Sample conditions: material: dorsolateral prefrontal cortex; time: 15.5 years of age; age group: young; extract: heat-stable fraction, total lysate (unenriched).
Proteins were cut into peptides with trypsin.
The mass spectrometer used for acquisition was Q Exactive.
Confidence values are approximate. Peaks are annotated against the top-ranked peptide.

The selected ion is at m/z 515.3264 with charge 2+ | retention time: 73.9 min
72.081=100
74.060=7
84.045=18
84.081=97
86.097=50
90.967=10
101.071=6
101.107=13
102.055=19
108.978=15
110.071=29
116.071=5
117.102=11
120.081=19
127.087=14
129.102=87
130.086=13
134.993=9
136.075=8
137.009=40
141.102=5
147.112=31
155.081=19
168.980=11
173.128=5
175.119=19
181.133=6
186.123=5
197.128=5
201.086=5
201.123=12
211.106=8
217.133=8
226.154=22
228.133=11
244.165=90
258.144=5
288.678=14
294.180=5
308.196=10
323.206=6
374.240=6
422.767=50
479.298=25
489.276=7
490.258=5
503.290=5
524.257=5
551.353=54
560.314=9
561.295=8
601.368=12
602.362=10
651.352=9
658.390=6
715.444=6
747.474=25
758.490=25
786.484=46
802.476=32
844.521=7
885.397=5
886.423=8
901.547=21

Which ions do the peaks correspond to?
V immonium 72.081
K-NH3 immonium 84.081
L/I immonium 86.097
a1 101.107
int(GP-CO) 127.087
y1-H2O 129.102
y1-NH3 130.086
y1 147.112
int(GP) 155.081
b2 186.123
int(PV) 197.128
y2-H2O 226.154
y2 244.165
b6 2+ 288.678
int(PPV) 294.180
int(PPL) 308.196
y7 2+ 374.240
y8 2+ 422.767
b5 479.298
y5 551.353
int(PPVPPL) 601.368
y7 747.474
a8 758.490
b8 786.484
y8 844.521
y9 901.547

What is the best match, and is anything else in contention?
KGPPVPPLPK
Estimated confidence: 0.99

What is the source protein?
Amphiphysin (Amph, O08838, Rattus norvegicus), residues 299 to 308; the same sequence is also encoded elsewhere (other genes: 3).

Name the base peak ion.
You are looking at V immonium at m/z 72.081, which corresponds to the immonium ion of valine.